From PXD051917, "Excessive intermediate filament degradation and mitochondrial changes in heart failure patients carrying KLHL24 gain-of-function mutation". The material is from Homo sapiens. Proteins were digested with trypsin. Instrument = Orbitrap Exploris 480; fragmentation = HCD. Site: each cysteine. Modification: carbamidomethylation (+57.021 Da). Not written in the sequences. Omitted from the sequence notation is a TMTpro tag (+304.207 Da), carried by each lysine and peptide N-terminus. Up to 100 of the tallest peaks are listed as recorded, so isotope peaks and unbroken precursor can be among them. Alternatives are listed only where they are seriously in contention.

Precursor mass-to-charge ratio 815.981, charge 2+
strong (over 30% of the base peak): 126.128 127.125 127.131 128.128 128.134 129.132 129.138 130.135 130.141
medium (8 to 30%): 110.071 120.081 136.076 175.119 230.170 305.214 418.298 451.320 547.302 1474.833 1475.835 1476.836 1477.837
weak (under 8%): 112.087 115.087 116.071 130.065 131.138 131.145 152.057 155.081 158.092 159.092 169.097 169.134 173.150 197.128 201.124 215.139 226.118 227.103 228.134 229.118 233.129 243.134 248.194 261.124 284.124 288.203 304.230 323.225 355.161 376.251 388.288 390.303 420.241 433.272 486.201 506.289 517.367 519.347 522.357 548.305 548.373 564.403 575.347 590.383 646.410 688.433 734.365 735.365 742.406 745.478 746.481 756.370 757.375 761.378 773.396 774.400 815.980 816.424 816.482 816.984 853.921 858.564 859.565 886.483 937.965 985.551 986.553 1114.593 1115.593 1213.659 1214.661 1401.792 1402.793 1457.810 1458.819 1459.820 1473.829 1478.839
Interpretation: LVEVIPEGAMLR (very high, 99%)
Formula: C67[13C]7H128N16[15N]2O20S | Explained intensity: 78% | Bond coverage: 8 of 11 | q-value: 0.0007 | Protein match: Threonylcarbamoyladenosine tRNA methylthiotransferase (CDKAL1, Q5VV42)
Peak assignments:
  112.087 R-NH3 immonium
  126.128 reporter
  127.125 reporter
  127.131 reporter
  128.128 reporter
  128.134 reporter
  129.132 reporter
  129.138 reporter
  130.135 reporter
  130.141 reporter
  131.138 reporter
  131.145 reporter
  158.092 y1-NH3
  175.119 y1
  284.124 internal PEG
  288.203 y2
  305.214 intact tag
  355.161 internal PEGA
  390.303 a1
  418.298 b1
  486.201 internal PEGAM
  517.367 b2
  547.302 y5
  548.305 y5 isotope
  646.410 b3
  745.478 b4
  746.481 b4 isotope
  756.370 y7-NH3
  757.375 y7-NH3 isotope
  773.396 y7
  774.400 y7 isotope
  815.980 parent 2+
  816.482 parent 2+ isotope
  816.984 parent 2+ 2nd isotope
  858.564 b5
  859.565 b5 isotope
  886.483 y8
  985.551 y9
  986.553 y9 isotope
  1114.593 y10
  1115.593 y10 isotope
  1213.659 y11
  1214.661 y11 isotope